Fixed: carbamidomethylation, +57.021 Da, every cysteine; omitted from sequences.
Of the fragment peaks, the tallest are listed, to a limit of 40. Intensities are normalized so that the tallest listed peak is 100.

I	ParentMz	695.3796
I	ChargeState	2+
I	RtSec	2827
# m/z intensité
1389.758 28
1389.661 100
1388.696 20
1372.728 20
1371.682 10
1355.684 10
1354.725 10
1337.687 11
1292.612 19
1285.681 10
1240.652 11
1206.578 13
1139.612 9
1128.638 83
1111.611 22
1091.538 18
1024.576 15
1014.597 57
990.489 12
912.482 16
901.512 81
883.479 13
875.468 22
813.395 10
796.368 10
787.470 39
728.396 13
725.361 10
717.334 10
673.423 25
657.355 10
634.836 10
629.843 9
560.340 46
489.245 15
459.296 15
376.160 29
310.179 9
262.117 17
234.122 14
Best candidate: NFNLNNITQAIK
ID confidence: near certain
Modifications: none | Calculated monoisotopic mass: 1388.7412 Da | Error: +2.5 ppm | Matched intensity: 56% | Bonds covered: 7 of 11 | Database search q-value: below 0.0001 | Protein match: Lipoprotein (D1632_01040, A0A3M7LCV5) | Protein positions: 156-167 | Precursor neutral mass: 1388.745 Da
Assignments: 234.122: a2, 262.117: b2, 376.160: b3, 459.296: y4, 489.245: b4, 560.340: y5, 629.843: y11-NH3++, 673.423: y6, 717.334: b6, 787.470: y7, 813.395: b7-NH3, 901.512: y8, 1014.597: y9, 1111.611: y10-NH3, 1128.638: y10, 1389.758: parent

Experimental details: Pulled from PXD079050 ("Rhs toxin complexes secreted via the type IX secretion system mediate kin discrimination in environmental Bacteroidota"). Species of origin: Chryseobacterium nematophagum. Sample conditions: material: culture supernatant (secreted proteins); time: overnight culture; extract: TCA precipitation. Protein digestion was performed with trypsin. Which instrument? timsTOF HT.